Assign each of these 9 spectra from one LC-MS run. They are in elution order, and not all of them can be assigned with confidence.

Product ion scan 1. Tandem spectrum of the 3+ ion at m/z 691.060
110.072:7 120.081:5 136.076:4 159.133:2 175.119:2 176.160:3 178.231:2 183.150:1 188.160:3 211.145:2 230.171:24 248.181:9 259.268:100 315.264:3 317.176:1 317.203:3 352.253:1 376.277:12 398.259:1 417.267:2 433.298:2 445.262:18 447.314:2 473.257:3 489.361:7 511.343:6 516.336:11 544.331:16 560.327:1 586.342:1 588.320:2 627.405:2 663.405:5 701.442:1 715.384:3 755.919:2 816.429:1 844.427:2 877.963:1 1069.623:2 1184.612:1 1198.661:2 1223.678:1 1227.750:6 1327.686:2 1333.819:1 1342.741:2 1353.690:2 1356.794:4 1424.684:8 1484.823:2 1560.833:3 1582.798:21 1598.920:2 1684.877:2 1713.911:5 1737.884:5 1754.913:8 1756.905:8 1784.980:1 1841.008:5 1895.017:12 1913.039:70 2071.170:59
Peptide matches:
1. [+229.1629]-GGELEEFK[+229.1629]PDIK[+229.1629] + a sodium ion in place of a proton (+21.982 Da) (site open) (more likely than not)
Matched peaks:
110.072 7 n/a
120.081 5 immonium F
136.076 4 n/a
159.133 2 n/a
175.119 2 n/a
176.160 3 n/a
178.231 2 n/a
183.150 1 n/a
188.160 3 n/a
211.145 2 n/a
230.171 24 whole tag
248.181 9 n/a
259.268 100 n/a
315.264 3 n/a
317.176 1 n/a
317.203 3 n/a
352.253 1 n/a
376.277 12 y1
398.259 1 n/a
417.267 2 n/a
433.298 2 n/a
445.262 18 a3
447.314 2 n/a
473.257 3 b3
489.361 7 y2
511.343 6 n/a
516.336 11 n/a
544.331 16 n/a
560.327 1 n/a
586.342 1 b4
588.320 2 n/a
627.405 2 n/a
663.405 5 n/a
701.442 1 n/a
715.384 3 b5
755.919 2 n/a
816.429 1 a6
844.427 2 b6
877.963 1 n/a
1069.623 2 n/a
1184.612 1 n/a
1198.661 2 n/a
1223.678 1 n/a
1227.750 6 y6
1327.686 2 n/a
1333.819 1 n/a
1342.741 2 n/a
1353.690 2 n/a
1356.794 4 y7
1424.684 8 n/a
1484.823 2 n/a
1560.833 3 n/a
1582.798 21 n/a
1598.920 2 y9
1684.877 2 n/a
1713.911 5 n/a
1737.884 5 n/a
1754.913 8 n/a
1756.905 8 n/a
1784.980 1 y11
1841.008 5 n/a
1895.017 12 n/a
1913.039 70 n/a
2071.170 59 precursor

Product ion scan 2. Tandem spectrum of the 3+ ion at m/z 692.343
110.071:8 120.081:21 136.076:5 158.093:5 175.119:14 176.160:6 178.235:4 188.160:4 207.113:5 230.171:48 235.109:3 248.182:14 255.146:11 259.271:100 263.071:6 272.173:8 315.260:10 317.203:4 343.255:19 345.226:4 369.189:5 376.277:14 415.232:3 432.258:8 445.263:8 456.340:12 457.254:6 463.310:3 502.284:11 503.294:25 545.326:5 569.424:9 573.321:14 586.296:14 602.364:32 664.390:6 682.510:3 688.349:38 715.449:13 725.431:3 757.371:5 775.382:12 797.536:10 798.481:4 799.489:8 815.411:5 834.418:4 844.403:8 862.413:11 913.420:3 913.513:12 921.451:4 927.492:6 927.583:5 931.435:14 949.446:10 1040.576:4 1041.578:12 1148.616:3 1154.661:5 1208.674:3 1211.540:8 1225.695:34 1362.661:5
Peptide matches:
1. [+229.1629]-SQGADSSSFDM[+15.9949]IVASGLR at M+2 (almost certain)
Molecular formula: C83[13C]4H142N23[15N]O32S
Matched intensity: 48%
Protein: Uncharacterized peptidase YqhT (yqhT, P54518)
Matched peaks:
110.071 8 n/a
120.081 21 immonium F
136.076 5 n/a
158.093 5 y1-NH3
175.119 14 y1
176.160 6 n/a
178.235 4 n/a
188.160 4 n/a
207.113 5 n/a
230.171 48 whole tag
235.109 3 n/a
248.182 14 n/a
255.146 11 n/a
259.271 100 n/a
263.071 6 n/a
272.173 8 n/a
315.260 10 n/a
317.203 4 b1
343.255 19 n/a
345.226 4 y3
369.189 5 n/a
376.277 14 n/a
415.232 3 y4-NH3
432.258 8 y4
445.263 8 b2
456.340 12 n/a
457.254 6 n/a
463.310 3 n/a
502.284 11 b3
503.294 25 y5
545.326 5 a4
569.424 9 n/a
573.321 14 b4
586.296 14 n/a
602.364 32 y6
664.390 6 n/a
682.510 3 n/a
688.349 38 b5
715.449 13 y7
725.431 3 n/a
757.371 5 b6-H2O
775.382 12 b6
797.536 10 n/a
798.481 4 y8-CH4SO
799.489 8 y8-CH4SO iso1
815.411 5 n/a
834.418 4 a7
844.403 8 b7-H2O
862.413 11 b7
913.420 3 n/a
913.513 12 y9-CH4SO
921.451 4 a8
927.492 6 n/a
927.583 5 n/a
931.435 14 b8-H2O
949.446 10 b8
1040.576 4 n/a
1041.578 12 n/a
1148.616 3 n/a
1154.661 5 n/a
1208.674 3 n/a
1211.540 8 b10
1225.695 34 n/a
1362.661 5 n/a

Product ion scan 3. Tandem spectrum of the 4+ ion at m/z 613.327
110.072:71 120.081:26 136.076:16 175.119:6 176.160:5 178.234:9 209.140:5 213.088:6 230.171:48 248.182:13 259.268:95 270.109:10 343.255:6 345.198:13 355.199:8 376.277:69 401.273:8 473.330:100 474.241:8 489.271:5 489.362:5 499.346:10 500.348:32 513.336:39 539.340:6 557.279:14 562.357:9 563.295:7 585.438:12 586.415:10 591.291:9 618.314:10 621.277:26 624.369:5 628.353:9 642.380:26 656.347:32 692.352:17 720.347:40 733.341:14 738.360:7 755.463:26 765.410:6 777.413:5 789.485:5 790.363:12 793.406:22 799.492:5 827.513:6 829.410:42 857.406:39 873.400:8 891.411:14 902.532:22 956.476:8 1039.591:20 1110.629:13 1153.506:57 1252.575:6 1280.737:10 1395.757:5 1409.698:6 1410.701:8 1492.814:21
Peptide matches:
1. [+229.1629]-N[+0.9840]EM[+15.9949]VHVPDGIAHFLEHK[+229.1629] at M+2 (highly likely)
Molecular formula: C104[13C]8H172N26[15N]2O31S
Matched intensity: 57%
Protein: Uncharacterized zinc protease YmfH (ymfH, O31766)
Matched peaks:
110.072 71 immonium H
120.081 26 immonium F
136.076 16 n/a
175.119 6 n/a
176.160 5 n/a
178.234 9 n/a
209.140 5 n/a
213.088 6 int(PD)
230.171 48 whole tag
248.182 13 n/a
259.268 95 n/a
270.109 10 int(PDG)
343.255 6 n/a
345.198 13 b1
355.199 8 n/a
376.277 69 y1
401.273 8 n/a
473.330 100 n/a
474.241 8 b2
489.271 5 n/a
489.362 5 n/a
499.346 10 n/a
500.348 32 n/a
513.336 39 y2
539.340 6 n/a
557.279 14 b3-CH4SO
562.357 9 n/a
563.295 7 n/a
585.438 12 n/a
586.415 10 n/a
591.291 9 int(PDGIAH)
618.314 10 n/a
621.277 26 b3
624.369 5 y3-H2O
628.353 9 n/a
642.380 26 y3
656.347 32 b4-CH4SO
692.352 17 a4
720.347 40 b4
733.341 14 n/a
738.360 7 n/a
755.463 26 y4
765.410 6 n/a
777.413 5 n/a
789.485 5 n/a
790.363 12 n/a
793.406 22 b5-CH4SO
799.492 5 n/a
827.513 6 n/a
829.410 42 a5
857.406 39 b5
873.400 8 n/a
891.411 14 n/a
902.532 22 y5
956.476 8 b6
1039.591 20 y6
1110.629 13 y7
1153.506 57 n/a
1252.575 6 n/a
1280.737 10 y9
1395.757 5 y10
1409.698 6 b11
1410.701 8 b11 iso1
1492.814 21 y11

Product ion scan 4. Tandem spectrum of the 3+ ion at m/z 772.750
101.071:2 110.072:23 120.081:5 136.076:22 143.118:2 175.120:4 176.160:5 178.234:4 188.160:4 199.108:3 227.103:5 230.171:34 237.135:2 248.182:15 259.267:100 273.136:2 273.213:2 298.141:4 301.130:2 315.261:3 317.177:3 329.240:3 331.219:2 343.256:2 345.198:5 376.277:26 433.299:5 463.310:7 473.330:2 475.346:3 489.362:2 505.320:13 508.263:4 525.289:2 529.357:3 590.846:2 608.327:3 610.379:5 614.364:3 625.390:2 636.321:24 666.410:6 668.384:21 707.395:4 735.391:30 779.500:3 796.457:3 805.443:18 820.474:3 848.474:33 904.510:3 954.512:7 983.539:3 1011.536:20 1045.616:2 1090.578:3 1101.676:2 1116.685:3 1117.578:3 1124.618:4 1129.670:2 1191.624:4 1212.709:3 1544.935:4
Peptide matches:
1. [+229.1629]-DYQVLYITGEVHYEK[+229.1629] at M+1 (almost certain)
Molecular formula: C102[13C]8H165N21[15N]2O31
Matched intensity: 56%
Protein: UDP-N-acetylglucosamine--N-acetylmuramyl-(pentapeptide) pyrophosphoryl-undecaprenol N-acetylglucosamine transferase (murG, P37585)
Matched peaks:
101.071 2 immonium Q
110.072 23 immonium H
120.081 5 n/a
136.076 22 immonium Y
143.118 2 n/a
175.120 4 n/a
176.160 5 n/a
178.234 4 n/a
188.160 4 n/a
199.108 3 n/a
227.103 5 n/a
230.171 34 whole tag
237.135 2 int(VH)
248.182 15 n/a
259.267 100 n/a
273.136 2 int(HY-CO)
273.213 2 n/a
298.141 4 n/a
301.130 2 int(HY)
315.261 3 n/a
317.177 3 n/a
329.240 3 n/a
331.219 2 n/a
343.256 2 n/a
345.198 5 b1
376.277 26 y1
433.299 5 n/a
463.310 7 n/a
473.330 2 n/a
475.346 3 n/a
489.362 2 n/a
505.320 13 y2
508.263 4 b2
525.289 2 n/a
529.357 3 n/a
590.846 2 n/a
608.327 3 a3
610.379 5 n/a
614.364 3 n/a
625.390 2 n/a
636.321 24 b3
666.410 6 n/a
668.384 21 y3
707.395 4 a4
735.391 30 b4
779.500 3 n/a
796.457 3 n/a
805.443 18 y4
820.474 3 a5
848.474 33 b5
904.510 3 y5
954.512 7 n/a
983.539 3 a6
1011.536 20 b6
1045.616 2 n/a
1090.578 3 y7
1101.676 2 n/a
1116.685 3 n/a
1117.578 3 n/a
1124.618 4 b7
1129.670 2 n/a
1191.624 4 y8
1212.709 3 n/a
1544.935 4 n/a

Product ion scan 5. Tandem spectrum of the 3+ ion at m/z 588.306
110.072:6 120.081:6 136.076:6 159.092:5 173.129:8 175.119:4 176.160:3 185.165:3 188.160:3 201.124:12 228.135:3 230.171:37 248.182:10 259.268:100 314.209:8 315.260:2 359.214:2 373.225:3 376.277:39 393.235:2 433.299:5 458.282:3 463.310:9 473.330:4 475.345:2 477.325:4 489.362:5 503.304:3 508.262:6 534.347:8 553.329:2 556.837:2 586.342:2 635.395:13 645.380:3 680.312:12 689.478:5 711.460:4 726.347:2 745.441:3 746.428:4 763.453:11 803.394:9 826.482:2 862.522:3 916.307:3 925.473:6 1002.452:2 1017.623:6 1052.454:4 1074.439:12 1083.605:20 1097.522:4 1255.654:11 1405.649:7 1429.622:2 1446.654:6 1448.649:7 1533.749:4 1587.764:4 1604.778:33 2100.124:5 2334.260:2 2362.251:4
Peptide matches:
1. [+229.1629]-YDGDAWDIVTK[+229.1629] with a sodium ion in place of a proton (+21.982 Da); the site is not settled (highly likely)
Protein: Probable NADH-dependent butanol dehydrogenase 1 (yugJ, O05239)
Matched peaks:
110.072 6 n/a
120.081 6 n/a
136.076 6 immonium Y
159.092 5 immonium W
173.129 8 n/a
175.119 4 n/a
176.160 3 n/a
185.165 3 n/a
188.160 3 n/a
201.124 12 n/a
228.135 3 n/a
230.171 37 whole tag
248.182 10 n/a
259.268 100 n/a
314.209 8 int(IVT)
315.260 2 n/a
359.214 2 n/a
373.225 3 n/a
376.277 39 y1
393.235 2 b1
433.299 5 n/a
458.282 3 n/a
463.310 9 n/a
473.330 4 n/a
475.345 2 n/a
477.325 4 y2
489.362 5 n/a
503.304 3 n/a
508.262 6 b2
534.347 8 n/a
553.329 2 n/a
556.837 2 n/a
586.342 2 n/a
635.395 13 n/a
645.380 3 n/a
680.312 12 b4
689.478 5 y4
711.460 4 n/a
726.347 2 n/a
745.441 3 n/a
746.428 4 n/a
763.453 11 n/a
803.394 9 n/a
826.482 2 y5
862.522 3 n/a
916.307 3 n/a
925.473 6 n/a
1002.452 2 n/a
1017.623 6 n/a
1052.454 4 n/a
1074.439 12 b7
1083.605 20 y7
1097.522 4 n/a
1255.654 11 y9
1405.649 7 n/a
1429.622 2 n/a
1446.654 6 n/a
1448.649 7 n/a
1533.749 4 n/a
1587.764 4 n/a
1604.778 33 n/a
2100.124 5 n/a
2334.260 2 n/a
2362.251 4 n/a

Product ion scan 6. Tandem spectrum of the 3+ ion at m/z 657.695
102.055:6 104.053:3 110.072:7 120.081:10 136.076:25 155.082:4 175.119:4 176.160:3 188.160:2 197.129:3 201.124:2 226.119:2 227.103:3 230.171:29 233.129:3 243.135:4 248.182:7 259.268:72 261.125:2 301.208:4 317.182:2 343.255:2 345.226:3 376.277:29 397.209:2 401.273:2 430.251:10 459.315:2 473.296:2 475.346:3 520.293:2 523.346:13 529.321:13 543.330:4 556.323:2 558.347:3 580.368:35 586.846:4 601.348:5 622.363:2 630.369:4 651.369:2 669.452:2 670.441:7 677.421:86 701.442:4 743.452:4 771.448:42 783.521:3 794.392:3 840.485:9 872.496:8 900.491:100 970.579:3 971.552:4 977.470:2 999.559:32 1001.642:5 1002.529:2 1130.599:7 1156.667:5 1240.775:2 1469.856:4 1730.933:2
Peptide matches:
1. [+229.1629]-AEVEIEVMYPGFK[+229.1629] at M+1 (almost certain)
Molecular formula: C86[13C]8H146N16[15N]2O25S
Matched intensity: 71%
Protein: Uncharacterized protein YqjE (yqjE, P54542)
Matched peaks:
102.055 6 immonium E
104.053 3 immonium M
110.072 7 n/a
120.081 10 immonium F
136.076 25 immonium Y
155.082 4 int(PG)
175.119 4 n/a
176.160 3 n/a
188.160 2 n/a
197.129 3 n/a
201.124 2 n/a
226.119 2 n/a
227.103 3 n/a
230.171 29 whole tag
233.129 3 int(YP-CO)
243.135 4 int(EI)
248.182 7 n/a
259.268 72 n/a
261.125 2 int(YP)
301.208 4 b1
317.182 2 n/a
343.255 2 n/a
345.226 3 n/a
376.277 29 y1
397.209 2 n/a
401.273 2 n/a
430.251 10 b2
459.315 2 n/a
473.296 2 n/a
475.346 3 n/a
520.293 2 n/a
523.346 13 y2
529.321 13 b3
543.330 4 n/a
556.323 2 n/a
558.347 3 n/a
580.368 35 y3
586.846 4 n/a
601.348 5 n/a
622.363 2 n/a
630.369 4 n/a
651.369 2 n/a
669.452 2 n/a
670.441 7 n/a
677.421 86 y4
701.442 4 n/a
743.452 4 a5
771.448 42 b5
783.521 3 n/a
794.392 3 n/a
840.485 9 y5
872.496 8 a6
900.491 100 b6
970.579 3 n/a
971.552 4 n/a
977.470 2 n/a
999.559 32 b7
1001.642 5 n/a
1002.529 2 n/a
1130.599 7 b8
1156.667 5 n/a
1240.775 2 n/a
1469.856 4 n/a
1730.933 2 n/a

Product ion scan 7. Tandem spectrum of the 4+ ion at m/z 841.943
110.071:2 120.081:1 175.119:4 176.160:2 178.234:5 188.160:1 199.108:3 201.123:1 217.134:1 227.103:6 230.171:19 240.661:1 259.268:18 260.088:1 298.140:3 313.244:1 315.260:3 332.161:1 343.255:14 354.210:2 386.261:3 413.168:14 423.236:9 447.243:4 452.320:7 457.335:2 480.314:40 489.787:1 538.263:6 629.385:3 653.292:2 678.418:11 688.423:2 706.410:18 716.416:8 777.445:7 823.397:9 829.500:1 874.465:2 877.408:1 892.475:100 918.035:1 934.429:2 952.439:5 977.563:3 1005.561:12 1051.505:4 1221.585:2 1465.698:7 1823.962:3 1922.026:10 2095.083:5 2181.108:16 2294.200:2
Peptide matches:
1. [+229.1629]-LHPEADLISGDVK[+229.1629]PFSM[+15.9949]VEGLDDTFR at M+2 (almost certain)
Molecular formula: C144[13C]8H238N34[15N]2O47S
Matched intensity: 85%
Protein: D-aminopeptidase (dppA, P26902)
Matched peaks:
110.071 2 immonium H
120.081 1 immonium F
175.119 4 y1
176.160 2 n/a
178.234 5 n/a
188.160 1 n/a
199.108 3 int(PE-CO)
201.123 1 int(IS)
217.134 1 n/a
227.103 6 int(PE)
230.171 19 whole tag
240.661 1 b2++
259.268 18 n/a
260.088 1 int(SGD)
298.140 3 int(PEA)
313.244 1 n/a
315.260 3 a1
332.161 1 int(PFS)
343.255 14 b1
354.210 2 n/a
386.261 3 n/a
413.168 14 int(PEAD)
423.236 9 y3
447.243 4 n/a
452.320 7 a2
457.335 2 int(VK[+229.1629])
480.314 40 b2
489.787 1 n/a
538.263 6 y4
629.385 3 int(GDVK[+229.1629])
653.292 2 y5
678.418 11 a4
688.423 2 n/a
706.410 18 b4
716.416 8 n/a
777.445 7 b5
823.397 9 y7
829.500 1 n/a
874.465 2 b6-H2O
877.408 1 n/a
892.475 100 b6
918.035 1 n/a
934.429 2 y8-H2O
952.439 5 y8
977.563 3 a7
1005.561 12 b7
1051.505 4 y9
1221.585 2 y11-CH4SO
1465.698 7 y13-CH4SO
1823.962 3 n/a
1922.026 10 y15-CH4SO
2095.083 5 n/a
2181.108 16 y18-CH4SO
2294.200 2 y19-CH4SO

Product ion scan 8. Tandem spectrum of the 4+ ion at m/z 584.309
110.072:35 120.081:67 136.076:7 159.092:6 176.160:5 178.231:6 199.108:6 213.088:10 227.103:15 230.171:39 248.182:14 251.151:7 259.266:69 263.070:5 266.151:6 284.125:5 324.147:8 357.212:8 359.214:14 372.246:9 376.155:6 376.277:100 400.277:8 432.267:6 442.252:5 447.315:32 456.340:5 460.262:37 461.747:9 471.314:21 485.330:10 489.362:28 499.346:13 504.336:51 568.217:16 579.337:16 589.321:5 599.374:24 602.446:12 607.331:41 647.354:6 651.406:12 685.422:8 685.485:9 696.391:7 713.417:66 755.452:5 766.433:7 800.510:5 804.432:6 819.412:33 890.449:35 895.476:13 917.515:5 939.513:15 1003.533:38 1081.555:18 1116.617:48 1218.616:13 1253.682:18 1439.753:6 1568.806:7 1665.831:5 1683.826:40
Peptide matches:
1. [+229.1629]-ETFPN[+0.9840]ALLHWEDFGAK[+229.1629] (almost certain)
Molecular formula: C104[13C]8H162N22[15N]2O30
Matched intensity: 66%
Protein: NAD-dependent malic enzyme 3 (malS, O34389)
Matched peaks:
110.072 35 immonium H
120.081 67 immonium F
136.076 7 n/a
159.092 6 immonium W
176.160 5 n/a
178.231 6 n/a
199.108 6 n/a
213.088 10 int(PN[+0.9840])
227.103 15 n/a
230.171 39 whole tag
248.182 14 n/a
251.151 7 int(LH)
259.266 69 n/a
263.070 5 n/a
266.151 6 n/a
284.125 5 int(PN[+0.9840]A)
324.147 8 int(HW)
357.212 8 n/a
359.214 14 b1
372.246 9 n/a
376.155 6 n/a
376.277 100 y1
400.277 8 n/a
432.267 6 a2
442.252 5 b2-H2O
447.315 32 y2
456.340 5 n/a
460.262 37 b2
461.747 9 n/a
471.314 21 n/a
485.330 10 n/a
489.362 28 n/a
499.346 13 n/a
504.336 51 y3
568.217 16 int(HWED)
579.337 16 a3
589.321 5 b3-H2O
599.374 24 n/a
602.446 12 n/a
607.331 41 b3
647.354 6 int(PN[+0.9840]ALLH)
651.406 12 y4
685.422 8 n/a
685.485 9 n/a
696.391 7 n/a
713.417 66 n/a
755.452 5 n/a
766.433 7 y5
800.510 5 n/a
804.432 6 n/a
819.412 33 b5
890.449 35 b6
895.476 13 y6
917.515 5 n/a
939.513 15 n/a
1003.533 38 b7
1081.555 18 y7
1116.617 48 b8
1218.616 13 y8
1253.682 18 b9
1439.753 6 b10
1568.806 7 b11
1665.831 5 b12-H2O
1683.826 40 b12

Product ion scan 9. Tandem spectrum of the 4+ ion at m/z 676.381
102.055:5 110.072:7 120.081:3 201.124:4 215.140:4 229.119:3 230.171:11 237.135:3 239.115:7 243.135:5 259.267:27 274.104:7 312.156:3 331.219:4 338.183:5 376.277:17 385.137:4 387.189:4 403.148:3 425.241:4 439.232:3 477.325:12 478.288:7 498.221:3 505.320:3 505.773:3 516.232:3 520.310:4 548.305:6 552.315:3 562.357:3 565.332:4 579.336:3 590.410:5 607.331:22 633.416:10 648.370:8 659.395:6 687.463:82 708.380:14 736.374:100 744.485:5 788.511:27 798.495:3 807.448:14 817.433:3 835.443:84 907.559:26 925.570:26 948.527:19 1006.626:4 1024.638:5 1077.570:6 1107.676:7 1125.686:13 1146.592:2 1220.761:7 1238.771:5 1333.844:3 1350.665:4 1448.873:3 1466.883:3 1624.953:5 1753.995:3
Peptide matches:
1. [+229.1629]-TFEEVLESADIITVHTPLTK[+229.1629] at M+1 (almost certain)
Molecular formula: C117[13C]8H203N25[15N]2O38
Matched intensity: 86%
Protein: D-3-phosphoglycerate dehydrogenase (serA, P35136)
Matched peaks:
102.055 5 immonium E
110.072 7 immonium H
120.081 3 immonium F
201.124 4 int(TV)
215.140 4 int(IT)
229.119 3 int(EV)
230.171 11 whole tag
237.135 3 int(VH)
239.115 7 int(HT)
243.135 5 int(LE)
259.267 27 n/a
274.104 7 int(SAD)
312.156 3 n/a
331.219 4 b1
338.183 5 int(TVH)
376.277 17 y1
385.137 4 n/a
387.189 4 int(SADI)
403.148 3 int(ESAD)
425.241 4 n/a
439.232 3 int(TVHT)
477.325 12 y2
478.288 7 b2
498.221 3 n/a
505.320 3 n/a
505.773 3 n/a
516.232 3 n/a
520.310 4 n/a
548.305 6 n/a
552.315 3 n/a
562.357 3 n/a
565.332 4 n/a
579.336 3 a3
590.410 5 y3
607.331 22 b3
633.416 10 n/a
648.370 8 n/a
659.395 6 n/a
687.463 82 y4
708.380 14 a4
736.374 100 b4
744.485 5 n/a
788.511 27 y5
798.495 3 n/a
807.448 14 a5
817.433 3 b5-H2O
835.443 84 b5
907.559 26 y6-H2O
925.570 26 y6
948.527 19 b6
1006.626 4 y7-H2O
1024.638 5 y7
1077.570 6 b7
1107.676 7 y8-H2O
1125.686 13 y8
1146.592 2 b8-H2O
1220.761 7 y9-H2O
1238.771 5 y9
1333.844 3 y10-H2O
1350.665 4 b10
1448.873 3 y11-H2O
1466.883 3 y11
1624.953 5 y13
1753.995 3 y14

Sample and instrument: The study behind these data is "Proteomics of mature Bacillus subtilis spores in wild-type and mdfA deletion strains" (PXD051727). Organism(s): Bacillus subtilis PY79. Sample details: strain: PY79; material: mature spores; extract: high pH reversed-phase peptide fraction; fraction: 4. Digestion enzyme: trypsin. Data acquired on Orbitrap Fusion.